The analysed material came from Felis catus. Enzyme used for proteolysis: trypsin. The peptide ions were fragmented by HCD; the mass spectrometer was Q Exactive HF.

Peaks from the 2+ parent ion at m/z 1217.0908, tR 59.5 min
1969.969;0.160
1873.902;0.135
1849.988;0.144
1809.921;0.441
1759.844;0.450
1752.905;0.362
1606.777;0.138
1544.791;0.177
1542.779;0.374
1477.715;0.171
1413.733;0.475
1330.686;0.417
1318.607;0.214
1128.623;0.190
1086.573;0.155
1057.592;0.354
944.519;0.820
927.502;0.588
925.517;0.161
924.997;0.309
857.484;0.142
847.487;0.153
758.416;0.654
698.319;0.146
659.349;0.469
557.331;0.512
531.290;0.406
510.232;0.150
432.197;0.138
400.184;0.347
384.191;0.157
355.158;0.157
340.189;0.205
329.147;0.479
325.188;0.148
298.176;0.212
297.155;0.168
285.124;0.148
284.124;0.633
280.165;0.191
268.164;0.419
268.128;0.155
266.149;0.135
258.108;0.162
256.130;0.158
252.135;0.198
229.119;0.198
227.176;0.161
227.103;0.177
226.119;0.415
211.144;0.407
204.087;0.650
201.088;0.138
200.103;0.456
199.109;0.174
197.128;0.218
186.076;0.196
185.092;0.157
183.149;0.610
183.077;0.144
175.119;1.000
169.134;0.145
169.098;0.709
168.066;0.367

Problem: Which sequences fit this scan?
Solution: AQEAC[Carbamidomethyl]GPLEM[Oxidation]DSALSVVQNLER (near certain, 99%)

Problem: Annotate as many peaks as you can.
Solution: y1+ at 175.119 | b2-NH3+ at 183.077 | b2+ at 200.103 | int GPL at 268.164 | b3+ at 329.147 | int PLE at 340.189 | b4+ at 400.184 | y4+ at 531.290 | y5+ at 659.349 | y6+ at 758.416 | y7+ at 857.484 | y8-NH3+ at 927.502 | y8+ at 944.519 | y9+ at 1057.592 | y10+ at 1128.623 | y12+ at 1330.686 | y13-CH4SO+ at 1413.733 | y13+ at 1477.715 | y14-CH4SO+ at 1542.779 | y14+ at 1606.777 | y16-CH4SO+ at 1752.905 | y17+ at 1873.902 | y18-CH4SO+ at 1969.969

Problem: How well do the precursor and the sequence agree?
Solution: The calculated m/z equals 1217.0729; accordingly, the error equals +14.7 ppm.

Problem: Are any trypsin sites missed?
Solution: No missed sites.